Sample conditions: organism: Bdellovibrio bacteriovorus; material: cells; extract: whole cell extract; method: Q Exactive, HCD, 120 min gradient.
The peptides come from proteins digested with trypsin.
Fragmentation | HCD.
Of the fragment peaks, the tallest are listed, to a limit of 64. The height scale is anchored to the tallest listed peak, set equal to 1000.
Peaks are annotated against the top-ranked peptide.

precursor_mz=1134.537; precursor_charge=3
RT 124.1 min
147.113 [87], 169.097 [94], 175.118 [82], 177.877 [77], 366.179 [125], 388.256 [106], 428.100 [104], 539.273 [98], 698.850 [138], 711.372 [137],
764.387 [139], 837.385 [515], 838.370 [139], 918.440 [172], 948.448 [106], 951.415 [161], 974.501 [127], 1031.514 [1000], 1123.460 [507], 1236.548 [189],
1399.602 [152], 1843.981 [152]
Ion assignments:
y1+ +K 147.113
y7+ 837.385
y8+ +N 951.415
y10+ +GD 1123.460
y11+ +L 1236.548
y12+ +Y 1399.602
b9+ 918.440
b10+ +L 1031.514
b15++ 764.387
b14-H2O++ 698.850
PA internal 169.097
Top candidate: KAELSSC[+57.0215]AALPASQLVDFNYLGDNPSDNYNK (fairly confident)
Formula: C147H225N39O52S; Calculated mass: 3400.5881 Da; Matched intensity: 72%; Bonds covered: 9 of 30; Observed mass: 3400.589 Da; Residues whose order the peaks leave open: K1-A9, P11-L15, V16-N19, G22-D23, P25-N30